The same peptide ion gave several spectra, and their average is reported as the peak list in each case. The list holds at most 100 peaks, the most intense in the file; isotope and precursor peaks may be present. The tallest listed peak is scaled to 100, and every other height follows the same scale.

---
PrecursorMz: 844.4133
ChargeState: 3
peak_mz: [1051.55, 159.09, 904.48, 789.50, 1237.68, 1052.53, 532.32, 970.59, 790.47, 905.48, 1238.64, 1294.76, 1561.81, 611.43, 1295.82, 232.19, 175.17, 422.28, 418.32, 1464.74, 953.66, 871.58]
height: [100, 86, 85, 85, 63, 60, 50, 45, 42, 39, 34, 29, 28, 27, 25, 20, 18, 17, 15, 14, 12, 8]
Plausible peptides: {"KNPVPDVGYPGGLWFDWANWGR": 0.90}
PTMs: none
Formula: C121H163N31O30
Residues whose order the peaks leave open: K1-Y9, G11-L13, W17-A18
Labelled peaks:
| m/z | ion |
|---|---|
| 159.09 | immonium W |
| 175.17 | y1 |
| 232.19 | y2 |
| 418.32 | y3 |
| 422.28 | b4-NH3 |
| 532.32 | y4 |
| 789.50 | y6 |
| 790.47 | y6 iso1 |
| 904.48 | y7 |
| 905.48 | y7 iso1 |
| 953.66 | b9-NH3 |
| 970.59 | b9 |
| 1051.55 | y8 |
| 1052.53 | y8 iso1 |
| 1237.68 | y9 |
| 1238.64 | y9 iso1 |
| 1294.76 | b13 |
| 1295.82 | b13 iso1 |
| 1464.74 | y12 |
| 1561.81 | y13 |

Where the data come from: Organism: Zea mays. Fragmentation method: HCD. Fragment masses are of low resolution, good to about 0.5 m/z.